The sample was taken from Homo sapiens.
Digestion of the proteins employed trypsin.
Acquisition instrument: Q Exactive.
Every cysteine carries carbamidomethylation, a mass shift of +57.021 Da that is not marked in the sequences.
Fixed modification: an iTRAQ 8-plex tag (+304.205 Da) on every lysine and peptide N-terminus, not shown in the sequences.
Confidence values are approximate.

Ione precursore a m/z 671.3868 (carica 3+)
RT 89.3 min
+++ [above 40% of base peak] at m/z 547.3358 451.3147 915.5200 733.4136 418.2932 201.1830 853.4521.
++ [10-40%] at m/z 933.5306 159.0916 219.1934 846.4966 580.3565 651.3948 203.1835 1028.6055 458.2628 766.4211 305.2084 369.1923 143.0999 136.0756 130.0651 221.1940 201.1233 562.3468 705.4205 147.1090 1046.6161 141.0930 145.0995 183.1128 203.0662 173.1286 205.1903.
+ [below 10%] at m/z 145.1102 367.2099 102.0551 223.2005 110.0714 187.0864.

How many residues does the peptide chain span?
It has 12 residues.

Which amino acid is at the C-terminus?
K (lysine).

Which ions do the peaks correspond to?
451.3147  y1 +K
580.3565  y2 +E
651.3948  y3 +A
766.4211  y4 +D
853.4521  y5 +S
418.2932  b1 +L
547.3358  b2 +E
733.4136  b3 +W
846.4966  b4 +L
933.5306  b5 +S
1046.6161  b6 +L
562.3468  y2-H2O
915.5200  b5-H2O
1028.6055  b6-H2O
705.4205  a3
173.1286  int. LS-CO
183.1128  int. LS-H2O
201.1233  int. LS
203.0662  int. SD
102.0551  E immonium
159.0916  W immonium
305.2084  whole tag

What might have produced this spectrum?
1. LEWLSLLSDAEK | 99%

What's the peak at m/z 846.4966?
The signal at m/z 846.4966 corresponds to b4, namely the first 4 residues (LEWL), charge 1+.

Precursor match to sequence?
The deviation from the calculated m/z of 671.3890 is -3.2 ppm.

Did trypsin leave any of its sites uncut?
There are none.

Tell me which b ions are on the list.
b1, b2, b3, b4, b5 and b6.